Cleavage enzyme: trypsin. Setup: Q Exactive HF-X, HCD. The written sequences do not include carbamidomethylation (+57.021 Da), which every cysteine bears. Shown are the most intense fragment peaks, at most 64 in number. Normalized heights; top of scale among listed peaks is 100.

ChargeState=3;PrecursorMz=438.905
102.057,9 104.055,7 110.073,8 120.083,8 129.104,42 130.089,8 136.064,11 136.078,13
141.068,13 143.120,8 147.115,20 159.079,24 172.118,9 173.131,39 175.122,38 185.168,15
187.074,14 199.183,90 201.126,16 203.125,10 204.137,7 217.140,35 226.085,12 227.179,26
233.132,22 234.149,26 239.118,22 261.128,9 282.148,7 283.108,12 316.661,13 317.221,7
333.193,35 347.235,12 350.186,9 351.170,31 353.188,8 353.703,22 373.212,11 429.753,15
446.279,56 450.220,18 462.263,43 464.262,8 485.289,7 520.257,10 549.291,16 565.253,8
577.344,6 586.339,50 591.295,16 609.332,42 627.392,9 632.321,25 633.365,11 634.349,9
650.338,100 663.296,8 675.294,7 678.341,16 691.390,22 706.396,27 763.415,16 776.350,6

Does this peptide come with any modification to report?
Negative.

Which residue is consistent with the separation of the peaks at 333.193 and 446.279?
The residue mass of leucine or isoleucine (L/I) is 113.084, which matches the gap of 113.086.

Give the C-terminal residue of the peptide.
That is arginine (R).

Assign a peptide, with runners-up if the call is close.
1. THPTTAPYLSAR (firm, 99%)

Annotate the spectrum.
m/z 110.073: imm. H
m/z 136.078: imm. Y
m/z 175.122: y1
m/z 239.118: b2
m/z 333.193: y3
m/z 353.703: y6 2+
m/z 446.279: y4
m/z 520.257: b5-H2O
m/z 591.295: b6-H2O
m/z 706.396: y6

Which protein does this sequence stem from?
Putative regulator of WalRK (walI, A0A1D2K426, Brochothrix thermosphacta), residues 60 to 71.

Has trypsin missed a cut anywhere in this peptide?
No, none.

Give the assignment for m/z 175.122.
The peak at m/z 175.122 is y1: the last residue (R), charge 1+.

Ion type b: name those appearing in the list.
b2.